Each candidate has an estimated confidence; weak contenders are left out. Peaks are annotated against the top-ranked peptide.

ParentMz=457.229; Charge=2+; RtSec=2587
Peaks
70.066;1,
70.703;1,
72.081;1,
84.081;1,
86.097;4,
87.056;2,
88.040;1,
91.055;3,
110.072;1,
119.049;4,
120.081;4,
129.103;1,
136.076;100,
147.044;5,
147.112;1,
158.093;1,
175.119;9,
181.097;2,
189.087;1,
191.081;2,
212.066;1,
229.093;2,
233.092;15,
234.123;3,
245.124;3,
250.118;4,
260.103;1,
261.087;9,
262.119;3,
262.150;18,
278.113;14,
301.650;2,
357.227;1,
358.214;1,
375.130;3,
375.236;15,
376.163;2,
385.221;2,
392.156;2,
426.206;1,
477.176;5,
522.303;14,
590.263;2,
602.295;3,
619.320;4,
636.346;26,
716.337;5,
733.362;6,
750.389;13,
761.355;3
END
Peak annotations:
175.119	y1 +R
262.150	y2 +S
375.236	y3 +I
522.303	y4 +F
636.346	y5 +N
750.389	y6 +N
278.113	b2 +YN
392.156	b3 +N
158.093	y1-NH3
245.124	y2-NH3
357.227	y3-H2O
619.320	y5-NH3
733.362	y6-NH3
260.103	b2-H2O
261.087	b2-NH3
375.130	b3-NH3
250.118	a2
229.093	int. NN
234.123	int. NF-CO
262.119	int. NF
376.163	int. NNF
86.097	Imm-L/I
87.056	Imm-N
120.081	Imm-F
136.076	Imm-Y
First choice: YNNFISR (prob. 99%)
Theoretical neutral mass: 912.4454 Da
Backbone bonds with an ion: 6 of 6
Organism: Segatella baroniae
Observed mass: 912.443 Da

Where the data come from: The sample is from Segatella baroniae B14. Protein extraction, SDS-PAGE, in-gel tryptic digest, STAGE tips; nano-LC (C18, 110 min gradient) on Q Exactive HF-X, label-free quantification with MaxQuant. Sample conditions: strain: B14; material: cells; medium: M2-B. Proteins were proteolysed with trypsin. Which fragmentation method? HCD.